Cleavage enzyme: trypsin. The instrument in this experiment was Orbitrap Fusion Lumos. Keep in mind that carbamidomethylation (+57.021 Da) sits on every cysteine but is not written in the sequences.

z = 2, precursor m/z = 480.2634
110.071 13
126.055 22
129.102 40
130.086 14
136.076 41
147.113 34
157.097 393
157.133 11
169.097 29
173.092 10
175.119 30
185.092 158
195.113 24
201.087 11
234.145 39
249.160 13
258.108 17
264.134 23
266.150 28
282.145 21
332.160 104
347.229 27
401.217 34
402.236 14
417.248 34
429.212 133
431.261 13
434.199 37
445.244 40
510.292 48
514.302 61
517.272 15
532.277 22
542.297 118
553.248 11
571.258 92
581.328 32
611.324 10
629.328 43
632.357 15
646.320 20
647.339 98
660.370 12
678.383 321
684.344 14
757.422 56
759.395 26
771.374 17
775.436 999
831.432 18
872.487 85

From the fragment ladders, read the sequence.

Precursor: m/z 480.2634; charge: 2+; neutral mass: 958.512 Da.

y-ion series, C-terminus onward, starting at 19.018 (water plus a proton):
y1 147.113: +128.095 = K
y2 234.145: +87.032 = S
y3 347.229: +113.084 = L/I
y4 510.292: +163.063 = Y
y5 581.328: +71.036 = A
y6 678.383: +97.055 = P
y7 775.436: +97.053 = P
y8 872.487: +97.051 = P
Beyond the last y ion, up to the whole peptide (MH+): 87.03 = S

Take a proton (1.007) as the start and read the b series from the N-terminus:
b2 185.092: +184.085 = a gap, perhaps P + S
b3 282.145: +97.053 = P

This spectrum was matched to SPPPAYISK, which has a computed mass of 958.512 Da. The steps do not tell L from I, so the letters chosen there are not shown by the ladders.

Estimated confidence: 99%
Peaks accounted for:
| m/z | ion |
|---|---|
| 147.113 | y1 |
| 234.145 | y2 |
| 347.229 | y3 |
| 510.292 | y4 |
| 581.328 | y5 |
| 678.383 | y6 |
| 775.436 | y7 |
| 872.487 | y8 |
| 185.092 | b2 |
| 282.145 | b3 |
| 129.102 | y1-H2O |
| 130.086 | y1-NH3 |
| 660.370 | y6-H2O |
| 757.422 | y7-H2O |
| 264.134 | b3-H2O |
| 157.097 | a2 |
| 169.097 | internal-PA |
| 195.113 | internal-PP |
| 266.150 | internal-PPA |
| 332.160 | internal-PAY |
| 429.212 | internal-PPAY |
| 445.244 | internal-PAYI |
| 532.277 | internal-PAYIS |
| 542.297 | internal-PPAYI |
| 629.328 | internal-PPAYIS |
| 136.076 | imm(Y) |